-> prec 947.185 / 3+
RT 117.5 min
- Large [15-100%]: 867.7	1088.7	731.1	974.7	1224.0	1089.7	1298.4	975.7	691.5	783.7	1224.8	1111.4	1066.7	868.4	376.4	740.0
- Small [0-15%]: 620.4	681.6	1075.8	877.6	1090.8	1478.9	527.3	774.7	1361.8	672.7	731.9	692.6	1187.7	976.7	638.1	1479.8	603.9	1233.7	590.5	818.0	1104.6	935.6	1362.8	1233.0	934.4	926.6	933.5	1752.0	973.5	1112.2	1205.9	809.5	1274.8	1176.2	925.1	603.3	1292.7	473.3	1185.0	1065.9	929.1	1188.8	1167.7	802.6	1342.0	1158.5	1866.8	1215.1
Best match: [TMT6plex]-TPVFQSSQTSSVSSVNPSVTTIK[TMT6plex]
Match confidence: 99%
PTMs: a TMT 6/10/11-plex tag on the N-terminus and a TMT 6/10/11-plex tag on K23
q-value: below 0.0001
Source protein: Golgin subfamily A member 5 (GOLGA5, Q8TBA6)
Residues: 147-169
Residues the ladder does not order: T1-V3, F4-Q5, S6-Q8, S14-V15, S18-V19
Fragment annotation:
376.4 → y1
527.3 → b3
590.5 → y3
638.1 → y10^2
672.7 → y11-18^2
681.6 → y11^2 or b11-18^2
691.5 → y4
692.6 → y4 13C
731.1 → y12^2
740.0 → b12^2
774.7 → y13^2 or b13-18^2
783.7 → b13^2
802.6 → b5
818.0 → y14^2 or b14-18^2
867.7 → b15-18^2
877.6 → y6
933.5 → b16^2
974.7 → y7
975.7 → y7 13C
1088.7 → y8
1089.7 → y8 13C
1104.6 → b8
1176.2 → b21^2
1187.7 → b9-18 or y9
1205.9 → b9
1224.0 → b22-18^2
1233.0 → b22^2
1274.8 → y10
1292.7 → b10
1361.8 → y11
1362.8 → y11 13C
1478.9 → b12
1479.8 → b12 13C
1752.0 → b15

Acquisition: Sampled organism(s): Homo sapiens. The proteins were cleaved with trypsin. The fragmentation method was CID, and the measurements were made on Orbitrap Fusion. Fragment tolerance: 0.5 m/z.